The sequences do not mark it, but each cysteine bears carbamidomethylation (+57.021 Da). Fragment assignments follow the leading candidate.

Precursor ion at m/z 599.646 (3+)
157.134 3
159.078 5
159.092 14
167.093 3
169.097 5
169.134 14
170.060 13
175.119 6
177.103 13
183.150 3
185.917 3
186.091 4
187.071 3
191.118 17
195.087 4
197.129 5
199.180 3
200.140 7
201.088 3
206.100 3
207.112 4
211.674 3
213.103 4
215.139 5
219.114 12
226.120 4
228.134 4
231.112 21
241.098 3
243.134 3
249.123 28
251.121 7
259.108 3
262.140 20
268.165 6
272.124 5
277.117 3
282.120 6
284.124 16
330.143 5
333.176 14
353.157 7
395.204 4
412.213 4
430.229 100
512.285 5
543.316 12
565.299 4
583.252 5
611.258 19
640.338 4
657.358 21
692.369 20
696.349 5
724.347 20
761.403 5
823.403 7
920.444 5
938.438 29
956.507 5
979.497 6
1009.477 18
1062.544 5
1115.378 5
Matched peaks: [(262.14, "y2 +DK"), (333.18, "y3 +A"), (167.09, "y3^2"), (430.23, "y4 +P"), (543.32, "y5 +I"), (657.36, "y6 +N"), (956.51, "y9 +DAL"), (277.12, "b2 +EF"), (412.21, "y4-H2O"), (640.34, "y6-NH3"), (259.11, "b2-H2O"), (330.14, "b3-H2O"), (611.26, "b6-H2O"), (724.35, "b7-H2O"), (823.40, "b8-H2O"), (938.44, "b9-H2O"), (1009.48, "b10-H2O"), (249.12, "a2"), (159.08, "internal AS"), (169.10, "internal PA"), (187.07, "internal DA"), (191.12, "internal FA-CO"), (195.09, "internal GH"), (200.14, "internal LN-CO"), (219.11, "internal FA"), (228.13, "internal LN"), (282.12, "internal SGH"), (284.12, "internal PAD"), (353.16, "internal ASGH"), (395.20, "internal SGHI")]
Ranked matches:
1) EFASGHIVDALNIPADK [good, 90%]
Modified residues: none; Molecular formula: C80H125N21O26; Calculated monoisotopic mass: 1795.9105 Da; Bond coverage: 7 of 16; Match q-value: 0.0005; Protein's organism: Pseudomonas aeruginosa; Neutral mass: 1795.916 Da; Order not shown by the fragments: E1-F2, A3-V8, D9-L11, D16-K17

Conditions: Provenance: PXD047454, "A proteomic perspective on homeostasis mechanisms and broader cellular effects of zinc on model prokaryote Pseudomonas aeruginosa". The analysed material came from Pseudomonas aeruginosa PAO1. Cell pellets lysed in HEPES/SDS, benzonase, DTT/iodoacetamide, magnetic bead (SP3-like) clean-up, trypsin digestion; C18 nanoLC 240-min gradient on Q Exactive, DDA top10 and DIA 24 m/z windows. Sample conditions: material: cells; medium: M9 minimal medium; time: 16 h (mid-log phase). Digestion of the proteins employed trypsin. Analysis was carried out on Q Exactive.